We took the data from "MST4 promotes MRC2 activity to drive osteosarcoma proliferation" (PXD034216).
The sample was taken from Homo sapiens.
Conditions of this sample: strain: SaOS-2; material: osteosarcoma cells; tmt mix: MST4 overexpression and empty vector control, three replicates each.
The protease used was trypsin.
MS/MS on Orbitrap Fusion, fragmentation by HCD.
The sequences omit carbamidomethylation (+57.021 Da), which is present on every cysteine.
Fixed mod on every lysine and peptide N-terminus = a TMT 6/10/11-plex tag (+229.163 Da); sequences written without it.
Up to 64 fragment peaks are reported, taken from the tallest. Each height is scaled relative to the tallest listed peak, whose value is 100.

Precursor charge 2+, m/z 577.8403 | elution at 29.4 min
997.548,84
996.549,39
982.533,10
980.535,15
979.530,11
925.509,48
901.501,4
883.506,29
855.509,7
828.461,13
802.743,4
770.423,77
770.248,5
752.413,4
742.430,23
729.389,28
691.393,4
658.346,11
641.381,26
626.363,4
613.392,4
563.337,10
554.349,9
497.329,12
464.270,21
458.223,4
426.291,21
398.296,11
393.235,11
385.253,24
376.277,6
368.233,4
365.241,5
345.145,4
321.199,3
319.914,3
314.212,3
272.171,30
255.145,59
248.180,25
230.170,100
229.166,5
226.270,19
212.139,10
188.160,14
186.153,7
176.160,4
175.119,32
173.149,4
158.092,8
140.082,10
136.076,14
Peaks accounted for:
| m/z | ion |
|---|---|
| 175.119 | y1 +R |
| 272.171 | y2 +P |
| 385.253 | y3 +L |
| 658.346 | y6 +GSE |
| 729.389 | y7 +A |
| 828.461 | y8 +V |
| 426.291 | b2 +PV |
| 497.329 | b3 +A |
| 554.349 | b4 +G |
| 641.381 | b5 +S |
| 770.423 | b6 +E |
| 883.506 | b7 +L |
| 158.092 | y1-NH3 |
| 255.145 | y2-NH3 |
| 368.233 | y3-NH3 |
| 752.413 | b6-H2O |
| 398.296 | a2 |
| 742.430 | a6 |
| 855.509 | a7 |
| 230.170 | intact tag |
Candidates, best first:
1. PVAGSELPR (99%)
Modified residues: only the fixed ones
Calculated mass: 1153.6658 Da
Error: +0.2 ppm
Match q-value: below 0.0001
Protein's organism: Homo sapiens
Precursor neutral mass: 1153.666 Da